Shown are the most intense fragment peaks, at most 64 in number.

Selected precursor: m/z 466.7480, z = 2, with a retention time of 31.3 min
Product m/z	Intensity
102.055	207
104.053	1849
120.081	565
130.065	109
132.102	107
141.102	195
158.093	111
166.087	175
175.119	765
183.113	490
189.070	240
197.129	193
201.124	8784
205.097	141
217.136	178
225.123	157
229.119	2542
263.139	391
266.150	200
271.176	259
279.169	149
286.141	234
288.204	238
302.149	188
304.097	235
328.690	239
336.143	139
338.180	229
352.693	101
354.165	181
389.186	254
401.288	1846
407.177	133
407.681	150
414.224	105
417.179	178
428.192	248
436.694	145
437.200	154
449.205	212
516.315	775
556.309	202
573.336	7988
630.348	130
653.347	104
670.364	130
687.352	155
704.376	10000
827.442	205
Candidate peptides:
1) DLMGDIIR [0.99]
Mods: none
Molecular formula: C39H69N11O13S
Precursor error: +1.9 ppm
Source protein: Dihydropteroate synthase (SAMN02745218_00081, A0A1M4SCH4)
Location: 275-282
Order taken from the database: D1-L2
Peak identities:
immonium M: 104.053
y_1-17: 158.093
y_1: 175.119
internal MG: 189.070
a_2: 201.124
b_2: 229.119
y_2-17: 271.176
internal GDI: 286.141
y_2: 288.204
internal MGD: 304.097
y_6^2: 352.693
a_4: 389.186
y_3: 401.288
b_4: 417.179
y_4: 516.315
y_5-17: 556.309
y_5: 573.336
y_6-17: 687.352
y_6: 704.376

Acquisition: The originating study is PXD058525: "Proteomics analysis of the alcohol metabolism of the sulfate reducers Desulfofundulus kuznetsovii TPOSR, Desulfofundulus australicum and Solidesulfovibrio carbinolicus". The proteins had been digested by trypsin. Instrument used: Orbitrap Exploris 480. Fragmentation used: HCD.